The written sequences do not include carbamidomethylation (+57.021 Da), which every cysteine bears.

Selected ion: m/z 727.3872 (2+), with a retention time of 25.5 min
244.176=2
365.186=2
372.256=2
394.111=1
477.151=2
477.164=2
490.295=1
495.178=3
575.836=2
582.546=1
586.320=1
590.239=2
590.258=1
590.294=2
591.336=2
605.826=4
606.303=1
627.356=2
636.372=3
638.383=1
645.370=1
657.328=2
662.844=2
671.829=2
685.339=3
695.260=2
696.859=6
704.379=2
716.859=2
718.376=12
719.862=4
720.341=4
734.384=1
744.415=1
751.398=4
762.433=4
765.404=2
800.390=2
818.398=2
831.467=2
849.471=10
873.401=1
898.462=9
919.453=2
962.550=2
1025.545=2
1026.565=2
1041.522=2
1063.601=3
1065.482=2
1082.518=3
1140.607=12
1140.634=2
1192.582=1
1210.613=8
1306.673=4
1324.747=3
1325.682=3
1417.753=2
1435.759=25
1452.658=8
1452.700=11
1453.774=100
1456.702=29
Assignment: EALNKFN(deam)TYKPK
Reliability: 0.99
Precursor mass error: -1.0 ppm
Share of listed intensity explained: 48%
Observed mass: 1452.760 Da
Order not fixed by the main ion series: E1-A2, P11-K12
Interpreted peaks: y3 (372.256); y10++ (627.356); y5 (636.372); precursor-H2O++ (718.376); y6 (751.398); b7-H2O (800.390); b7 (818.398); y7 (898.462); b8 (919.453); y8 (1026.565); b9-NH3 (1065.482); b9 (1082.518); y9 (1140.607); b10 (1210.613); precursor (1453.774)

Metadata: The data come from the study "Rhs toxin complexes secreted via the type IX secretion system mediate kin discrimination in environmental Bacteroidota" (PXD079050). The sample analysed here came from Chryseobacterium nematophagum. Conditions of this sample: material: culture supernatant (secreted proteins); genotype: wild type; time: overnight culture; extract: TCA precipitation. Cleavage enzyme: trypsin. The measurements were made on timsTOF HT.